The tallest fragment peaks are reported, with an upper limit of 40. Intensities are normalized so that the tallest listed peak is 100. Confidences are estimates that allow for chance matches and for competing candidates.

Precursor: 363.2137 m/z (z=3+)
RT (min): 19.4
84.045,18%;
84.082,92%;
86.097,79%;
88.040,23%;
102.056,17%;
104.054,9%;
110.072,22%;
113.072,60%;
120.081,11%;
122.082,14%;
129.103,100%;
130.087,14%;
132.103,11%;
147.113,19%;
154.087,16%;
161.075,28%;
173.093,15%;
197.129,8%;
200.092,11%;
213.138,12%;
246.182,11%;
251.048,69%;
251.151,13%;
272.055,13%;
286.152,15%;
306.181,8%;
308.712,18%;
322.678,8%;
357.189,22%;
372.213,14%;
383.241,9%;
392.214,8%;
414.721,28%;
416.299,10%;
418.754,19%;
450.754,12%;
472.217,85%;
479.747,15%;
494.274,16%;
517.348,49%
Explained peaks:
- 84.045: imm E-H2O
- 84.082: imm K-NH3
- 86.097: imm L/I
- 88.040: imm D
- 102.056: imm E
- 129.103: y1-H2O
- 130.087: y1-NH3
- 147.113: y1
- 286.152: b2
- 308.712: y5++
- 357.189: b3
- 414.721: b7++
- 416.299: y3
- 472.217: b4
- 517.348: y4
Match: READVTRIK [99%]
Mods: none | Theoretical neutral mass: 1086.6146 Da | Mass error: +4.3 ppm | Share of listed intensity explained: 58% | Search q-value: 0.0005 | Protein match: Poly [ADP-ribose] polymerase tankyrase-2 (TNKS2, Q9H2K2) | Residues: 340-348 | Precursor neutral mass: 1086.619 Da | Order not shown by the fragments: R1-E2

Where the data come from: Sample origin: Homo sapiens. Sample conditions: strain: HAP1; material: cultured cells; extract: HLA class I immunopeptides (W6/32 immunoprecipitation). Proteolytic digestion was not part of the sample preparation. Acquisition details: instrument Q Exactive HF, fragmentation HCD.